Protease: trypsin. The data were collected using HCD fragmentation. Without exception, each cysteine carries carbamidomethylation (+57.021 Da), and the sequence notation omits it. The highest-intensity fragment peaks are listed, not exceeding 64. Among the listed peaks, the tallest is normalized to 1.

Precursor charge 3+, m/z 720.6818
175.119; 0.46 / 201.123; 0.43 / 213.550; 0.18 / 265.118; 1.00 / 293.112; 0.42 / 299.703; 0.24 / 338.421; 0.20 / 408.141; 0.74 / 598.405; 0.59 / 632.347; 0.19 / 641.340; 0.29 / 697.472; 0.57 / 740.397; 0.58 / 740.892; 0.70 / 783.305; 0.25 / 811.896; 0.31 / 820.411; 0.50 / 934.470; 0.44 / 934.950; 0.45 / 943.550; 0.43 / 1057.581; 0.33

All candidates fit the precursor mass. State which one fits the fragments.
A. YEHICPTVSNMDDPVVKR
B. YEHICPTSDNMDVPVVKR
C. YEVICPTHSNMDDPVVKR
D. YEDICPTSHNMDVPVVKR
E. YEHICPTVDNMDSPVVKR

D. The b and y ions that match come to 5 for A, 8 for B, 5 for C, 12 for D and 5 for E.

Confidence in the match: 99%
Peak annotations:
175.119,y1
265.118,a2
293.112,b2
299.703,y5^2+
408.141,b3
598.405,y5
632.347,y11-H2O^2+
641.340,y11^2+
697.472,y6
740.397,y13^2+
740.892,y13^2+ 13C
811.896,y14-NH3^2+
820.411,y14^2+
934.470,y16^2+
943.550,y8
1057.581,y9